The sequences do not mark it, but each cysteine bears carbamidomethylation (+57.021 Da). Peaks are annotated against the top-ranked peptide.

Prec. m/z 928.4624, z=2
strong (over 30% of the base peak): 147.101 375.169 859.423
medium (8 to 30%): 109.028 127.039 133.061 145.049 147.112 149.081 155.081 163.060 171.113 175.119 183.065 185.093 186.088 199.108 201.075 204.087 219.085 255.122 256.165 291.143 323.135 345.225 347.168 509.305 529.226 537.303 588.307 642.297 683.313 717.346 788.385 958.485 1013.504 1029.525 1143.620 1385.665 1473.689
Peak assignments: 859.42 y9; 175.12 y1; 1029.53 y11; 958.49 y10; 588.31 y6; 788.39 y8; 345.23 y3; 529.23 int PTSQD; 717.35 y7; 186.09 b2
Putative peptide: ANPTSQDLAVAAEAGDVAR, probability 99%
Modifications: none
Elemental formula: C76H126N24O30
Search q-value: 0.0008

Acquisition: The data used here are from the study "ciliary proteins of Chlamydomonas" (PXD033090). The sample was obtained from Chlamydomonas reinhardtii. The sample: strain: 21gr (CC-1690, mt+); genotype: wild type; material: cilia. Enzymatic digestion was performed using trypsin. Acquired on Q Exactive HF with HCD.